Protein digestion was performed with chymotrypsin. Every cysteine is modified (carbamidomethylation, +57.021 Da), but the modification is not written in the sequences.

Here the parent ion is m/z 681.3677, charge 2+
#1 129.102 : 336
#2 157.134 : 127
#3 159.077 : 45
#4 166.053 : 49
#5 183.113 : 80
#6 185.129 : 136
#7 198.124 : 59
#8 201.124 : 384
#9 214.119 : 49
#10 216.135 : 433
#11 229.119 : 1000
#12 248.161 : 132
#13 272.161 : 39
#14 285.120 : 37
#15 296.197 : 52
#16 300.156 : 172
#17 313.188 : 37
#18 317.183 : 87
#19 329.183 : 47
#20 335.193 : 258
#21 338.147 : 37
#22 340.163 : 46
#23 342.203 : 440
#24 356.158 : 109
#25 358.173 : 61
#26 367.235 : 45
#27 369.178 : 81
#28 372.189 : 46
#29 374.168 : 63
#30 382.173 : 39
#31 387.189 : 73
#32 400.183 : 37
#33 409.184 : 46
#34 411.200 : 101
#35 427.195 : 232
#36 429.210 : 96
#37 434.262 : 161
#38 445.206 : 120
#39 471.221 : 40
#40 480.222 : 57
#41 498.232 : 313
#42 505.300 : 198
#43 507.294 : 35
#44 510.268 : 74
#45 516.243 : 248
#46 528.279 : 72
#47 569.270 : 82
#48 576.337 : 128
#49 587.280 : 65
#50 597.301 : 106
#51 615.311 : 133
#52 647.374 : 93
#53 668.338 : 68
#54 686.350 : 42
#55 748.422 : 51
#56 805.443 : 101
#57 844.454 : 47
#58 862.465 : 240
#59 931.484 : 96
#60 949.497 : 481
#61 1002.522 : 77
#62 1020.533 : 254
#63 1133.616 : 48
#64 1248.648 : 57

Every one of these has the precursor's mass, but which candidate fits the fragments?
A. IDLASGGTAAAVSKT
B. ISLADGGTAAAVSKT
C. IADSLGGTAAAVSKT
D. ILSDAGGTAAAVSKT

The answer is A.

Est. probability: 99%
Peaks accounted for: y(2) = 248.161, y(3) = 335.193, y(4) = 434.262, y(5) = 505.300, y(6) = 576.337, y(7) = 647.374, y(8) = 748.422, y(9) = 805.443, y(10) = 862.465, y(11) = 949.497, y(12) = 1020.533, y(13) = 1133.616, y(14) = 1248.648, b(2) = 229.119, b(3) = 342.203, y(3)-H2O = 317.183, y(10)-H2O = 844.454, y(11)-H2O = 931.484, y(12)-H2O = 1002.522, a(2) = 201.124, internal LA-CO = 157.134, internal AS = 159.077, internal LA = 185.129, internal SK-H2O = 198.124, internal AAA = 214.119, internal SK = 216.135, internal LAS = 272.161, internal DLA = 300.156, internal AAAV = 313.188, internal LASG = 329.183, internal DLAS = 387.189